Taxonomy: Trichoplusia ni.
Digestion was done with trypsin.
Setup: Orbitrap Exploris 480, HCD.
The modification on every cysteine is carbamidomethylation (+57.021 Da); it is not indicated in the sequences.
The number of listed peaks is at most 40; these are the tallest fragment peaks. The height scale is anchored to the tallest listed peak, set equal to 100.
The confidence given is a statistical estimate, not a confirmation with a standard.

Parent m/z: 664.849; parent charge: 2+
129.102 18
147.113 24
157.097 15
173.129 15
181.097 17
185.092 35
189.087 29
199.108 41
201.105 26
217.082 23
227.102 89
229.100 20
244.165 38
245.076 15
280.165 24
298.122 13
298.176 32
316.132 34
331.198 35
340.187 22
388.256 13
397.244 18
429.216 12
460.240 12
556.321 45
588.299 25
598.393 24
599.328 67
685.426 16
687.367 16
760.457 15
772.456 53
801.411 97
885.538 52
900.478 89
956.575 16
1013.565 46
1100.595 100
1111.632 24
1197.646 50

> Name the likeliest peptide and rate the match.
- MPSLVNVQESPK: secure

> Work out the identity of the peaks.
129.102 -> y1-H2O; 147.113 -> y1; 157.097 -> internal PS-CO; 185.092 -> internal PS; 189.087 -> internal ES-CO; 201.105 -> a2; 217.082 -> internal ES; 229.100 -> b2; 244.165 -> y2; 280.165 -> internal PSL-H2O; 298.122 -> b3-H2O; 298.176 -> internal PSL; 316.132 -> b3; 331.198 -> y3; 397.244 -> internal PSLV; 429.216 -> b4; 460.240 -> y4; 588.299 -> y5; 599.328 -> y11 2+; 687.367 -> y6; 801.411 -> y7; 900.478 -> y8; 1013.565 -> y9; 1100.595 -> y10; 1197.646 -> y11